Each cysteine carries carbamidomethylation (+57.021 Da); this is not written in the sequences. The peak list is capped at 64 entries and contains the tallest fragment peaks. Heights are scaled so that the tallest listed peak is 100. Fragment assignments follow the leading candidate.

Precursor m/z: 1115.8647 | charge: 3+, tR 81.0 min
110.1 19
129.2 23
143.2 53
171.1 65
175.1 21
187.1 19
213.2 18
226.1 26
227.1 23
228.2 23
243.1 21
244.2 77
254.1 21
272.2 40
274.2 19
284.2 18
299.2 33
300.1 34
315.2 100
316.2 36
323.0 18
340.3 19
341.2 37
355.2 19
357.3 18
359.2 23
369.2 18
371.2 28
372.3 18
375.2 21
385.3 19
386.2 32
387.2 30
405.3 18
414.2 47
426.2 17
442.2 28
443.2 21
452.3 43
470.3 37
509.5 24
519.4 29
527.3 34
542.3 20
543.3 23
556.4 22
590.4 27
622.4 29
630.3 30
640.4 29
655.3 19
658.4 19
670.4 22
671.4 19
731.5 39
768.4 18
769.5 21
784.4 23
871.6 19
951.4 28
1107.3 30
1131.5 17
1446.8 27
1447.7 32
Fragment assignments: 110.1 [imm. H], 129.2 [y1-H2O], 143.2 [a2], 171.1 [b2], 244.2 [a3], 254.1 [b3-H2O], 272.2 [b3], 341.2 [b4-H2O], 359.2 [b4], 470.3 [b5-H2O], 519.4 [y4], 527.3 [b6-H2O], 590.4 [y9 2+], 640.4 [b7-H2O], 658.4 [b7], 731.5 [y6], 871.6 [a9]
Likeliest peptide: GLTSEGLIQSVSDQHDAILSDYERPDDEQK
How sure: about even
Neutral mass: 3344.572 Da

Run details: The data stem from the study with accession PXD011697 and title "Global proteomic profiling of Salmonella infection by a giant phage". The biological material was derived from Salmonella phage SPN3US. Sample details: material: cells; medium: M9CA medium with glucose. Digestion: trypsin. The instrument used was Orbitrap Fusion Lumos. Fragments were measured at unit resolution, so match them within 0.5 m/z.